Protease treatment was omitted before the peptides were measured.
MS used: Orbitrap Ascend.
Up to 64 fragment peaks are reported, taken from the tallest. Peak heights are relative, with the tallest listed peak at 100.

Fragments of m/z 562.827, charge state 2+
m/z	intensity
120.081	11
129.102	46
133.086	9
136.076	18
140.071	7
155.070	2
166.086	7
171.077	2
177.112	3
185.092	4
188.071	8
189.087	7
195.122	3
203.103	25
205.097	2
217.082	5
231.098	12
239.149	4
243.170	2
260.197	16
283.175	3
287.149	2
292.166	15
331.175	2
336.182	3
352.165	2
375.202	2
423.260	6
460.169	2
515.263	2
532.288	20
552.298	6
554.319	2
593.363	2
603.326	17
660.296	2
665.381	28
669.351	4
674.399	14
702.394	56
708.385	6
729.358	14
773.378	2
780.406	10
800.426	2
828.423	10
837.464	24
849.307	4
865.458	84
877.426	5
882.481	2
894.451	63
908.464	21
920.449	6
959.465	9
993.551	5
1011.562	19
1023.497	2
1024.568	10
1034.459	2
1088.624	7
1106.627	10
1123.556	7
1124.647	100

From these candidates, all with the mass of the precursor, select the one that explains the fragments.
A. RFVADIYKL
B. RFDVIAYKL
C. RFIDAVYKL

Selected: C, RFIDAVYKL. Matched b and y ions stand at 5 for A, 5 for B and 8 for C.

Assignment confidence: 99%
Fragment assignments: 120.081 [immonium F], 136.076 [immonium Y], 243.170 [y2-NH3], 260.197 [y2], 287.149 [b2-NH3], 423.260 [y3], 515.263 [b4-NH3], 532.288 [b4], 554.319 [prec-NH3(2+)], 593.363 [y5], 603.326 [b5], 674.399 [a6], 702.394 [b6], 837.464 [a7], 865.458 [b7], 993.551 [b8], 1124.647 [prec]
Looks chimeric with: TENDIRVMF [z=2] - 166.086 [y1], 231.098 [b2], 460.169 [b4], 552.298 [y4], 665.381 [y5], 780.406 [y6], 828.423 [b7], 894.451 [y7], 959.465 [b8], 1023.497 [y8]